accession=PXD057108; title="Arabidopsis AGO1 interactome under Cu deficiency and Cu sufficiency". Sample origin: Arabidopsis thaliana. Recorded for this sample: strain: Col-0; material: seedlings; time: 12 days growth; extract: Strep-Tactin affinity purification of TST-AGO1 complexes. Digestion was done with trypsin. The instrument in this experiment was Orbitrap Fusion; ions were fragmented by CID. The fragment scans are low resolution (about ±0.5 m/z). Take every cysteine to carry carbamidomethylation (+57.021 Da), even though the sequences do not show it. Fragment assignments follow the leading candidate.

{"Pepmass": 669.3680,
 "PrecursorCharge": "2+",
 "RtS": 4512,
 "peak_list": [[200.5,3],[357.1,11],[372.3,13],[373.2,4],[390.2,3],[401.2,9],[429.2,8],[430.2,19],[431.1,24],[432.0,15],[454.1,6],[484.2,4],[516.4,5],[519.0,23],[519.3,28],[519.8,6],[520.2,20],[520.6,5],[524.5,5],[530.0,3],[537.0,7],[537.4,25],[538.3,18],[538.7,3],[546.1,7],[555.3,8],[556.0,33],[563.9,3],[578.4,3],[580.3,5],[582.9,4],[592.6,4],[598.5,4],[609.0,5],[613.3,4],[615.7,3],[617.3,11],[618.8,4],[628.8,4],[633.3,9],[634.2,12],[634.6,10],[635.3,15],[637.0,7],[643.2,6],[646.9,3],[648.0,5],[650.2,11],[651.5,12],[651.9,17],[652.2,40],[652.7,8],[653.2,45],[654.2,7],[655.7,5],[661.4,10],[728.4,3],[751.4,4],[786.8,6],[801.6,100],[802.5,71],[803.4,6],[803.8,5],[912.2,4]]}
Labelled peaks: 390.2: y3+ +SKR; 537.4: y4+ +F; 751.4: y6+ +IT; 801.6: b7+; 401.2: b7++; 372.3: y3-H2O+; 519.3: y4-H2O+; 431.1: a4+
Interpretation: STNRQITFSKR - leaning
Precursor neutral mass: 1336.721 Da